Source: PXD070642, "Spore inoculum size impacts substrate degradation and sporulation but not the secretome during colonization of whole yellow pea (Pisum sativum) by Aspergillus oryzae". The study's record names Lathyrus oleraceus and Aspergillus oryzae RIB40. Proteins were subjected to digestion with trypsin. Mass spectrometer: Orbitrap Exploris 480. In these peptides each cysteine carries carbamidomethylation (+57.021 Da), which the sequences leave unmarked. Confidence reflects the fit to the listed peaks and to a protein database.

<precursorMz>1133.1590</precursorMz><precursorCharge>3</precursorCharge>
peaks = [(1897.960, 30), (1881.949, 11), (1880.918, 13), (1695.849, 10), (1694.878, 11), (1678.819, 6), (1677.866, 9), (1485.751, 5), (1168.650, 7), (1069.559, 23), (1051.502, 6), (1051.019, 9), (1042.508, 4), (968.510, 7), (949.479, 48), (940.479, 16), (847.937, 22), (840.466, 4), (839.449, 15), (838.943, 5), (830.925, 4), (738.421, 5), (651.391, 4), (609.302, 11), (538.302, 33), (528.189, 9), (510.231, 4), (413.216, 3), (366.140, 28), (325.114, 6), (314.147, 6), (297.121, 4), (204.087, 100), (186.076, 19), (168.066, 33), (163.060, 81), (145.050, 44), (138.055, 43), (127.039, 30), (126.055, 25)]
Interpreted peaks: 538.302 (y4), 651.391 (y5), 738.421 (y6), 968.510 (y8), 1069.559 (y9), 314.147 (b3), 413.216 (b4), 297.121 (b3-NH3), 510.231 (b5-NH3), 609.302 (b6-NH3), 138.055 (HexNAc fragment oxonium), 168.066 (HexNAc-2H2O oxonium), 186.076 (HexNAc-H2O oxonium), 204.087 (HexNAc oxonium), 366.140 (HexHexNAc oxonium), 528.189 (Hex2HexNAc oxonium), 847.937 (Y0++), 949.479 (Y1++), 1051.019 (Y2++), 1694.878 (Y0), 1897.960 (Y1)
Candidates, best first:
  QGQVN[+1702.5813]VTETSLPFFK 0.90
Elemental formula: C141H225N21O74
Theoretical neutral mass: 3396.4489 Da
Backbone bonds with an ion: 7 of 14
From protein: glucan 1,4-alpha-glucosidase (AO090003000321, Q2ULP9)
Position in protein: 365-379
Protein's organism: Aspergillus oryzae